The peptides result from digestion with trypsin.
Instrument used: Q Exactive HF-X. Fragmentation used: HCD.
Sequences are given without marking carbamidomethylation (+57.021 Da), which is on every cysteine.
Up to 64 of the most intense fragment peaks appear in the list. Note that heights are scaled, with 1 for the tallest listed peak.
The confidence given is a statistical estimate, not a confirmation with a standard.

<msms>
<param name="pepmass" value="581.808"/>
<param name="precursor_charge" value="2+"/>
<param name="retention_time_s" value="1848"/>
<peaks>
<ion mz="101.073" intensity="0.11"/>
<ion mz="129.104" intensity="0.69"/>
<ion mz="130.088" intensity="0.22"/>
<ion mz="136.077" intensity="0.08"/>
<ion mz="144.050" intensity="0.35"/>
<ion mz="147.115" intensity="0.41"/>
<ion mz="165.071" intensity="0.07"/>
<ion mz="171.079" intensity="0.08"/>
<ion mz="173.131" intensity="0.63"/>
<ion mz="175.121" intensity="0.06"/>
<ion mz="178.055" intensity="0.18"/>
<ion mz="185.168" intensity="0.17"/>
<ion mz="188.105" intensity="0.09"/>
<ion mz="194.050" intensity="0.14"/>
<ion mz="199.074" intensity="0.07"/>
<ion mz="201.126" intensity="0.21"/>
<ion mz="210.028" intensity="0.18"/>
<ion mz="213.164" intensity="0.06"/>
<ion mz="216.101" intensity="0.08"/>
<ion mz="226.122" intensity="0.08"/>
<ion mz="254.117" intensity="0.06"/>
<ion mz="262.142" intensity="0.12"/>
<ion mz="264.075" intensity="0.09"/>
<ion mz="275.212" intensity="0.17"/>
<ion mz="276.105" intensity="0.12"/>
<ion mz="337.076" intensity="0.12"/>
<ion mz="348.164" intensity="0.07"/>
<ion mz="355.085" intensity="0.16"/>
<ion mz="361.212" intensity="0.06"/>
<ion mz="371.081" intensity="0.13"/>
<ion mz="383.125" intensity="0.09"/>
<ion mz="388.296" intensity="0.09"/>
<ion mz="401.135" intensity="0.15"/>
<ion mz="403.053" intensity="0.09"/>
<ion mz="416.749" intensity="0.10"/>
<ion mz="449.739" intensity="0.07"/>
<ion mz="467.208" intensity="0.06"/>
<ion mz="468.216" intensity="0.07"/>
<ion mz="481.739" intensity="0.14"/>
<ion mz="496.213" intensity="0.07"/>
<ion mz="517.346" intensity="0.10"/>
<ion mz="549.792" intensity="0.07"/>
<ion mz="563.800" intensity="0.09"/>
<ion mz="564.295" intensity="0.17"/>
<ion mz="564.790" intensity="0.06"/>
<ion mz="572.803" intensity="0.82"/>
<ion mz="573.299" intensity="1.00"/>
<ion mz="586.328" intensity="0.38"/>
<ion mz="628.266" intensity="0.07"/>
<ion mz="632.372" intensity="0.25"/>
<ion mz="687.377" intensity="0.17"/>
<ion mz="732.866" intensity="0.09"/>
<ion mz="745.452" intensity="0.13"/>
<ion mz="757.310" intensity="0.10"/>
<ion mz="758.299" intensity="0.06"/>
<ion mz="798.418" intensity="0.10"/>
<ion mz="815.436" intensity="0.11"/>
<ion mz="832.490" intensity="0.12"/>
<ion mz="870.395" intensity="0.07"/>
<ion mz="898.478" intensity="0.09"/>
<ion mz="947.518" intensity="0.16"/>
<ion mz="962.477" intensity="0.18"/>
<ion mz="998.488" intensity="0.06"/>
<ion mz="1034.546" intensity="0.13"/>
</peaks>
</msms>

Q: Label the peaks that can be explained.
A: [(147.12, "y1 +K"), (275.21, "y2 +K"), (388.30, "y3 +L"), (517.35, "y4 +E"), (632.37, "y5 +D"), (745.45, "y6 +L"), (832.49, "y7 +S"), (416.75, "y7++"), (947.52, "y8 +D"), (1034.55, "y9 +S"), (216.10, "b2 +QS"), (129.10, "y1-H2O"), (130.09, "y1-NH3"), (199.07, "b2-NH3"), (401.14, "b4-NH3"), (628.27, "b6-H2O"), (757.31, "b7-H2O"), (758.30, "b7-NH3"), (870.40, "b8-H2O"), (998.49, "b9-H2O"), (101.07, "a1"), (188.11, "a2"), (572.80, "p-H2O++"), (573.30, "p-NH3++"), (173.13, "int SL-CO"), (201.13, "int SL")]

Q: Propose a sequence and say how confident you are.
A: QSDSLDELKK, 99%

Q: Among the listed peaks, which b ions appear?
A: b2.

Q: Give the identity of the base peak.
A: At m/z 573.299: p-NH3++, corresponding to the whole peptide after loss of ammonia.